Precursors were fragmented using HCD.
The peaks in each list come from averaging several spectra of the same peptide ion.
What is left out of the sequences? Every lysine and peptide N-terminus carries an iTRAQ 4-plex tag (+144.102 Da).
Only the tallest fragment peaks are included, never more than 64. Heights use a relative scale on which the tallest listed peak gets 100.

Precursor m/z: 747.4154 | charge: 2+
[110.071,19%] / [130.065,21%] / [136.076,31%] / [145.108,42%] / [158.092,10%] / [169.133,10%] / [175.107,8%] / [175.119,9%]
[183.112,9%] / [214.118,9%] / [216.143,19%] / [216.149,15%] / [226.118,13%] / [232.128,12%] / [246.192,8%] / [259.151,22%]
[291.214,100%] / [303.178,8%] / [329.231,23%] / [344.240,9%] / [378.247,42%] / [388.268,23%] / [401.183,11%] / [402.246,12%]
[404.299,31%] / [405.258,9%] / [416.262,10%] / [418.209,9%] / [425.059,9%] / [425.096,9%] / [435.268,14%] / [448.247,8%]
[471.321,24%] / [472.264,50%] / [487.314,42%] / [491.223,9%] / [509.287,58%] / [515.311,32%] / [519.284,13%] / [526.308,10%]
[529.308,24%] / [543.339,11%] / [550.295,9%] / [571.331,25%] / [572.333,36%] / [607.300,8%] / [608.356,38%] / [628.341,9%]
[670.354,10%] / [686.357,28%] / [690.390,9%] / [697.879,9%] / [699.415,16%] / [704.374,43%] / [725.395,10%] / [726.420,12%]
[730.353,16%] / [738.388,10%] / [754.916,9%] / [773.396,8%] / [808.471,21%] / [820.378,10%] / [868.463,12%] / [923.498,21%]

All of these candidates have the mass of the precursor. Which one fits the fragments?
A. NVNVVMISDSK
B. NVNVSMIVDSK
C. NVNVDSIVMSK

The answer is NVNVDSIVMSK, option C.

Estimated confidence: 99%
Ions assigned:
* 291.21 = y1
* 378.25 = y2
* 509.29 = y3
* 608.36 = y4
* 808.47 = y6
* 923.50 = y7
* 259.15 = b1
* 472.26 = b3
* 571.33 = b4
* 686.36 = b5
* 773.40 = b6
* 868.46 = b7-H2O
* 543.34 = a4
* 145.11 = cleaved tag